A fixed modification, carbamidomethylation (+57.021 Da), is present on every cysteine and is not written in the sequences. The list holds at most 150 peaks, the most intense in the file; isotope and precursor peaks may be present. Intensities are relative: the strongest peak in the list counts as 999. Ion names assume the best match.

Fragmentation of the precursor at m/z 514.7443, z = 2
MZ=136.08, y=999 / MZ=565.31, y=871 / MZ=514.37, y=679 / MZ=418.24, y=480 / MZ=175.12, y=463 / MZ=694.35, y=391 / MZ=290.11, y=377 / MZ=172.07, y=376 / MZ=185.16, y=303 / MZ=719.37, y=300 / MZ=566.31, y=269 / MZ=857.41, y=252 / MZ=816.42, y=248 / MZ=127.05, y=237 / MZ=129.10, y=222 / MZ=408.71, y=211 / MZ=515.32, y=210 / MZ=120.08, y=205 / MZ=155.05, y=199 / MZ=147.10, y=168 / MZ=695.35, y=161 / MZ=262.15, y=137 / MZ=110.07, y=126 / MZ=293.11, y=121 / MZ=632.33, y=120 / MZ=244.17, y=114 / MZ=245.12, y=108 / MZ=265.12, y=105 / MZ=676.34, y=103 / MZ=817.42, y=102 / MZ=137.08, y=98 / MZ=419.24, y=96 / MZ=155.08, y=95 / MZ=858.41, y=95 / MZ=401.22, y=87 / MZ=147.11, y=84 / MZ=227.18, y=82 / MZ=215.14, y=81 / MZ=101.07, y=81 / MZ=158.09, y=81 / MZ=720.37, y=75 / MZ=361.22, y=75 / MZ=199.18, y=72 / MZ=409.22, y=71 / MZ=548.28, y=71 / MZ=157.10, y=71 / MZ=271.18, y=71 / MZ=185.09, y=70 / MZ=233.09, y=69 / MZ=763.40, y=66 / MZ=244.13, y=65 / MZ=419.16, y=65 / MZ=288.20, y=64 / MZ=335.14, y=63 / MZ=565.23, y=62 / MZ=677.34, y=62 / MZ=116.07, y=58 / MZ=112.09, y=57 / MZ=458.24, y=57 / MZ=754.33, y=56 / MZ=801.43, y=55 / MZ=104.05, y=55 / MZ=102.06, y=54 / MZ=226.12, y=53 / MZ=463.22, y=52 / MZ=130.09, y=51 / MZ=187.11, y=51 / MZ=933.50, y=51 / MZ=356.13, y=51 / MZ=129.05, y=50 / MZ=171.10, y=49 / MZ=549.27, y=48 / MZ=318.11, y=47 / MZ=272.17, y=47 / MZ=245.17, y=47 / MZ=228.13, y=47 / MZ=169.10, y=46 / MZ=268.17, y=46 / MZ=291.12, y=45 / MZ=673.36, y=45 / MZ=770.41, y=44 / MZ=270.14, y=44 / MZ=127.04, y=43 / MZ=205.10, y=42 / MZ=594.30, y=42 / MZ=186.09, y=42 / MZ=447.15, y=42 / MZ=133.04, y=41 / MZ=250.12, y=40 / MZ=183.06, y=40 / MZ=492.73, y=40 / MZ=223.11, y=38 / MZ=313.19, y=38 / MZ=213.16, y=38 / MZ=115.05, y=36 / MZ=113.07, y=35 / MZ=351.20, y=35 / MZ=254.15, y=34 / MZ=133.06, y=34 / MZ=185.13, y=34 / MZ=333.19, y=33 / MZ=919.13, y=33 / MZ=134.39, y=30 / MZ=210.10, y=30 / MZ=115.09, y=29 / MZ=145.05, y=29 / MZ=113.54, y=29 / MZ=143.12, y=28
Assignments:
102.06  immonium E
112.09  immonium R-NH3
120.08  immonium F
129.10  int(GV-CO)
136.08  immonium Y
137.08  immonium Y M+1
155.05  b2-NH3
157.10  int(GV)
158.09  y1-NH3
169.10  int(VS-H2O)
172.07  b2
175.12  y1
187.11  int(VS)
205.10  int(FG)
226.12  int(GVS-H2O)
244.13  int(GVS)
245.12  y2-NH3
262.15  y2
265.12  int(YE-CO)
293.11  int(YE)
318.11  b3-NH3
335.14  b3
361.22  y3
401.22  y4-NH3
418.24  y4
419.24  y4 M+1
447.15  b4-NH3
548.28  y5-NH3
565.31  y5
566.31  y5 M+1
676.34  y6-H2O
677.34  y6-H2O M+1
694.35  y6
695.35  y6 M+1
857.41  y7
858.41  y7 M+1
Ranked matches:
* GNYEFGVSR (prob. 99%)
Modified residues: none
Order not fixed by the main ion series: G1-N2

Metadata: The biological source of the sample is Chlamydomonas reinhardtii. Sample details: strain: 21gr (CC-1690, mt+); genotype: wild type; material: cilia. Protease: trypsin. MS instrument: Q Exactive HF | fragmentation: HCD.